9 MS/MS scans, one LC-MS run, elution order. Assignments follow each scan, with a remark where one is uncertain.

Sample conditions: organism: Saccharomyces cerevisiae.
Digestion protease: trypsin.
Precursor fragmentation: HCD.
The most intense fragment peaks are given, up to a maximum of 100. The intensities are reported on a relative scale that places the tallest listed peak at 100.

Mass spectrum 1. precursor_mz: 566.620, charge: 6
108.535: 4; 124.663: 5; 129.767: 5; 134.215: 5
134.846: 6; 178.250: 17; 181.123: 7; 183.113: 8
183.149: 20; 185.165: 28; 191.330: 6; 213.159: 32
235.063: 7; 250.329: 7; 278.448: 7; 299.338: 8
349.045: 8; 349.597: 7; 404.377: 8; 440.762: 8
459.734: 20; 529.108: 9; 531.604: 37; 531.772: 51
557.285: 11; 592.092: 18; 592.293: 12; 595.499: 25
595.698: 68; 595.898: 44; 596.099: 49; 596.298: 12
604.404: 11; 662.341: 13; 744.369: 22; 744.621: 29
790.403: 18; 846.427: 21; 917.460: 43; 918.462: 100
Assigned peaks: no assignments
Putative peptide: unknown

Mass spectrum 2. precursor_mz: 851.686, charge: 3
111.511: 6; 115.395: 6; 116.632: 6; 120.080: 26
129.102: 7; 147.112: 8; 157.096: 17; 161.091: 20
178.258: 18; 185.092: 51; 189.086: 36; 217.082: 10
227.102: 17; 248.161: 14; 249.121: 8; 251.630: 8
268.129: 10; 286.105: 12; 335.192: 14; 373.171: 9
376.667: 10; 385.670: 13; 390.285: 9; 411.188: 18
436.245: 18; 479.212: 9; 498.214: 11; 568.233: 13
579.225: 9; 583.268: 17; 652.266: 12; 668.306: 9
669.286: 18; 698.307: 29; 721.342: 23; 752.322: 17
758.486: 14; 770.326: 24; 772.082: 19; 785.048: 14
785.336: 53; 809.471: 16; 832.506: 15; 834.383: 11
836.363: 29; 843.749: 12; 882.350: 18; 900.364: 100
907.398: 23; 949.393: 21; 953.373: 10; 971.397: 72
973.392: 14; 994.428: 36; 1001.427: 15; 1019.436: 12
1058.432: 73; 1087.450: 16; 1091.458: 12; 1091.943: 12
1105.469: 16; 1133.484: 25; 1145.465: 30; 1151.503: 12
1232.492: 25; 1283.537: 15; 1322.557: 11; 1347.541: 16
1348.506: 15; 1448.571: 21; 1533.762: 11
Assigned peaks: no assignments
Putative peptide: no reliable match

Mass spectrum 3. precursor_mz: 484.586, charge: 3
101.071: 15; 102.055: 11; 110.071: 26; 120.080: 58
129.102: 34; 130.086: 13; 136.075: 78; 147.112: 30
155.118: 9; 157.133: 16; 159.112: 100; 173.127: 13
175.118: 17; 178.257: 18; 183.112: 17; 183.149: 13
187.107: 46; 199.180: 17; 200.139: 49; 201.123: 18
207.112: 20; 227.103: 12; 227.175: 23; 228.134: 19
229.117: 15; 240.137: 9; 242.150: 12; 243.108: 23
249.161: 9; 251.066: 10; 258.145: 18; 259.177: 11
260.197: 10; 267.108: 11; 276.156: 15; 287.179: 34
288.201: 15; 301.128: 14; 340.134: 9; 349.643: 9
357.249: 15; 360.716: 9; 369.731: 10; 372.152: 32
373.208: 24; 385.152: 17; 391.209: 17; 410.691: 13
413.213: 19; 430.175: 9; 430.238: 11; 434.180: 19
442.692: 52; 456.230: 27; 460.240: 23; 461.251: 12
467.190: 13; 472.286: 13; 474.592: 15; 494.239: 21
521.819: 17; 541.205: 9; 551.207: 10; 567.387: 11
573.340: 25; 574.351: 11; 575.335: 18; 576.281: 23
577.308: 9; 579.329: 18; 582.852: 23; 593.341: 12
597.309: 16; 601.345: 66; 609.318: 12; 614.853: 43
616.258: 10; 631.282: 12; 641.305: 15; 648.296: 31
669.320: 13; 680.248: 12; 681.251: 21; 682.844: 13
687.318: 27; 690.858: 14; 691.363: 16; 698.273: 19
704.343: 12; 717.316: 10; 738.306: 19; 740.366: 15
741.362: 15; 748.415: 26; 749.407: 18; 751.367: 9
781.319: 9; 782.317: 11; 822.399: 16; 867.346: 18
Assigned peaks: 147.112 [y1], 276.156 [y2], 413.213 [y3], 207.112 [y3^2], 576.281 [y4], 704.343 [y5], 609.318 [y9^2], 690.858 [y10^2], 391.209 [b3], 601.345 [b5], 748.415 [b6], 129.102 [y1-18], 130.086 [y1-17], 258.145 [y2-18], 687.318 [y5-17], 430.175 [YHE internal], 101.071 [imm. Q], 102.055 [imm. E], 110.071 [imm. H], 120.080 [imm. F], 136.075 [imm. Y], 691.363 [y10^2 isotope]
Putative peptide: AYRPLFQYHEK, 0.99
Elemental formula: C69H98N18O17
Monoisotopic mass: 1450.7357 Da
Backbone bonds with an ion: 9 of 10
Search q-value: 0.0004

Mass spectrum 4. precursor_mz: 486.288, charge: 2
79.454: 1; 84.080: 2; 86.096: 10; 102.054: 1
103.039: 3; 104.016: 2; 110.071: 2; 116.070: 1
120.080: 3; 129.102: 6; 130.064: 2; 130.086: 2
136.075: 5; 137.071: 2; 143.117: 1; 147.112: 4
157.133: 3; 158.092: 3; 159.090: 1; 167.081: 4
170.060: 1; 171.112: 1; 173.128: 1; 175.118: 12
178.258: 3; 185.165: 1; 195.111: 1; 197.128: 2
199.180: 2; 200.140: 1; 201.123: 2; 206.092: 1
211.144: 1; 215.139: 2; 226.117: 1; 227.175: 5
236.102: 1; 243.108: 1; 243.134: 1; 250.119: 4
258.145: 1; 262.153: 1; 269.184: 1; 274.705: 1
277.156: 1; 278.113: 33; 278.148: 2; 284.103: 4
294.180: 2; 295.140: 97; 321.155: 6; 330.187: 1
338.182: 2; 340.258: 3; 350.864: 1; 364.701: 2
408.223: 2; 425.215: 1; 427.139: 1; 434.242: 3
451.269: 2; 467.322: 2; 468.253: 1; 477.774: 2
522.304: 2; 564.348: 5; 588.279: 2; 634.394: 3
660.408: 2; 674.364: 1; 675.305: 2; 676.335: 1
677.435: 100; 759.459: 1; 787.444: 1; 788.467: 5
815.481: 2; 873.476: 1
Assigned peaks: 175.118 [y1], 338.182 [y2], 451.269 [y3], 564.348 [y4], 677.435 [y5], 167.081 [b2], 295.140 [b3], 408.223 [b4], 634.394 [b6], 158.092 [y1-17], 321.155 [y2-17], 434.242 [y3-17], 660.408 [y5-17], 788.467 [y6-17], 278.113 [b3-17], 477.774 [prec-17^2], 199.180 [LL-28 internal], 226.117 [PQ internal], 227.175 [LL internal], 277.156 [IY internal], 340.258 [LLI internal], 86.096 [imm. L/I], 136.075 [imm. Y]
Putative peptide: S(-h2o)PQLLIYR, 0.85; none of these, 0.15
Elemental formula: C46H74N12O11
Monoisotopic mass: 970.5600 Da
Backbone bonds with an ion: 6 of 7
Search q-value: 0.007

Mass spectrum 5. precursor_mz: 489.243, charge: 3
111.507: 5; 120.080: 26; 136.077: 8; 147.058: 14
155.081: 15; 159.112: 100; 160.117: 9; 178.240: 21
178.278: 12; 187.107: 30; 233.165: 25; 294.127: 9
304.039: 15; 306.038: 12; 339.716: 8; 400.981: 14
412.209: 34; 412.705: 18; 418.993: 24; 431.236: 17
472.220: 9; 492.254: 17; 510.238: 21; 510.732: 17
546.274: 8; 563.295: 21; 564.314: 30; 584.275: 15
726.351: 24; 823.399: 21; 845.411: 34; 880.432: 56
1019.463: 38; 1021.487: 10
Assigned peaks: 431.236 [y3], 546.274 [y4], 845.411 [y7], 1019.463 [y8], 510.238 [y8^2], 187.107 [b2], 159.112 [a2], 120.080 [imm. F], 160.117 [a2 isotope]
Putative peptide: SVLFC[+71.0371]GEIDHFK, 0.70; none of these, 0.30

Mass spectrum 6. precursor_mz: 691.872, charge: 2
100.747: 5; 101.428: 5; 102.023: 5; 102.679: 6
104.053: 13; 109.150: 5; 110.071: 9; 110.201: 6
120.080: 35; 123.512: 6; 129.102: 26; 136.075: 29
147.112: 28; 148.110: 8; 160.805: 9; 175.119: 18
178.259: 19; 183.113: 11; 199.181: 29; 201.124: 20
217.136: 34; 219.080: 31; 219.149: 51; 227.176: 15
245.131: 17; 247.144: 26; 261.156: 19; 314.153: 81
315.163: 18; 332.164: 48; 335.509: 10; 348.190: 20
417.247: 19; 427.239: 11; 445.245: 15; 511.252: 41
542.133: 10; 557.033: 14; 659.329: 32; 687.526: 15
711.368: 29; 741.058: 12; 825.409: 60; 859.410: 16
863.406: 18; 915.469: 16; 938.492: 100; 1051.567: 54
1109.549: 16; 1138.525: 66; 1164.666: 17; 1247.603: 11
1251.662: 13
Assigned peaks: 147.112 [y1], 261.156 [y2], 348.190 [y3], 511.252 [y4], 711.368 [y6], 825.409 [y7], 938.492 [y8], 1164.666 [y10], 219.080 [b2], 332.164 [b3], 445.245 [b4], 129.102 [y1-18], 314.153 [b3-18], 427.239 [b4-18], 183.113 [SL-18 internal], 199.181 [LI-28 internal], 201.124 [SL internal], 227.176 [LI internal], 104.053 [imm. M], 136.075 [imm. Y]
Putative peptide: MSLIINTVYSNK, 0.99
Elemental formula: C61H103N15O19S
Monoisotopic mass: 1381.7275 Da
Backbone bonds with an ion: 9 of 11
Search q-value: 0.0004

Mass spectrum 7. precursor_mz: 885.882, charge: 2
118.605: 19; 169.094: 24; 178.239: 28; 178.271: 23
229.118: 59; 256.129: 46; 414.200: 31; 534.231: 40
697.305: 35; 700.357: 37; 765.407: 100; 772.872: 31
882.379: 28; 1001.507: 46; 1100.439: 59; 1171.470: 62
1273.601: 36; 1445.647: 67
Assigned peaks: 534.231 [y5], 697.305 [y6], 882.379 [y8], 1100.439 [y10], 1171.470 [y11], 256.129 [b3], 414.200 [b5]
Putative peptide: GTPASWASMNAYSGHSF, 0.90
Elemental formula: C78H107N21O25S
Monoisotopic mass: 1769.7468 Da
Backbone bonds with an ion: 7 of 16
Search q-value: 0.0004

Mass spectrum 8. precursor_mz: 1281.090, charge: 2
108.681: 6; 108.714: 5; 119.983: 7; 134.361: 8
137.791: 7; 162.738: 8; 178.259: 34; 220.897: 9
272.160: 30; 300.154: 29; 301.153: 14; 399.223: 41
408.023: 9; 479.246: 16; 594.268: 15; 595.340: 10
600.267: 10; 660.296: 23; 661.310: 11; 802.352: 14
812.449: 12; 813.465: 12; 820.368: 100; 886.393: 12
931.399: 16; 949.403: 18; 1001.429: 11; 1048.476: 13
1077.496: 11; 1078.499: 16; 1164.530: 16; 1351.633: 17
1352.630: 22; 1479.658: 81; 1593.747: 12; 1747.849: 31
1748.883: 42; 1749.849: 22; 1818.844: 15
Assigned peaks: 479.246 [y5], 594.268 [y6], 820.368 [y8], 949.403 [y9], 1048.476 [y10], 1479.658 [y14], 802.352 [y8-18], 931.399 [y9-18], 600.267 [b6-18], 660.296 [PGNYVE internal]
Putative peptide: STVSNEFGFIPGNYVEPEN(deam)GSTSK, 0.90
Elemental formula: C112H165N27O42
Monoisotopic mass: 2560.1605 Da
Backbone bonds with an ion: 6 of 23
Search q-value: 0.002

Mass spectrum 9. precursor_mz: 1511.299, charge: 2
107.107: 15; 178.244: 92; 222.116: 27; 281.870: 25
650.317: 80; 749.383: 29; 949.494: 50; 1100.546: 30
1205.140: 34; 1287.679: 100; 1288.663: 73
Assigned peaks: 650.317 [y7], 749.383 [y8], 949.494 [y10], 1287.679 [y13], 1205.140 [y25^2], 1288.663 [y27-17^2]
Putative peptide: LQDALAPLGGGSQSPIDLPQITVVGSQSSGK via the M+1 peak, 0.60; none of these, 0.40